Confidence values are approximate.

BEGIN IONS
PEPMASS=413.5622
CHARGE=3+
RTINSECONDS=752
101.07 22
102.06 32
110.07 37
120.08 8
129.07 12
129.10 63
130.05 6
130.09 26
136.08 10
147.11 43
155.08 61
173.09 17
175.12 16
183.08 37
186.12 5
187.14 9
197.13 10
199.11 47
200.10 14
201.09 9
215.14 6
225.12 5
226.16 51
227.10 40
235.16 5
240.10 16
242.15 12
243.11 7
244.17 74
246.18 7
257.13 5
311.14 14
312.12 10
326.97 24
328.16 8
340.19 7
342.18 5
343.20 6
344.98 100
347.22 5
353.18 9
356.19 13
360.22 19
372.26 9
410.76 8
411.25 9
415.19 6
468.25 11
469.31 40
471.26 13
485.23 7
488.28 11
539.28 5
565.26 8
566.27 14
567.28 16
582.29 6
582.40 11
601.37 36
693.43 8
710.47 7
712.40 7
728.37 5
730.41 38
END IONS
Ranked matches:
- EAEAQQLPKPK - firm, 99%
Chemical formula: C54H91N15O18; Error: -1.5 ppm; Matched intensity: 40%; Backbone bonds with an ion: 6 of 10; Precursor neutral mass: 1237.665 Da; Residues whose order the peaks leave open: E1-A2, E3-Q6
Assigned peaks:
101.07 → imm Q
102.06 → a1
129.10 → y1-H2O
130.09 → y1-NH3
147.11 → y1
173.09 → a2
183.08 → b2-H2O
201.09 → b2
226.16 → y2-H2O
235.16 → y4²⁺
244.17 → y2
312.12 → b3-H2O
328.16 → int. AQQ
347.22 → y6-NH3²⁺
372.26 → y3
411.25 → y7-NH3²⁺
469.31 → y4
582.40 → y5
693.43 → y6-NH3

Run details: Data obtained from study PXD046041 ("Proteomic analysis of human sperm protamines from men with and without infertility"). Species of origin: Homo sapiens. Experimental condition: material: sperm; extract: acid-extracted protamines, gel bands of protamine 1 and 2. Digestion of the proteins employed trypsin. The instrument used was Orbitrap Fusion Lumos.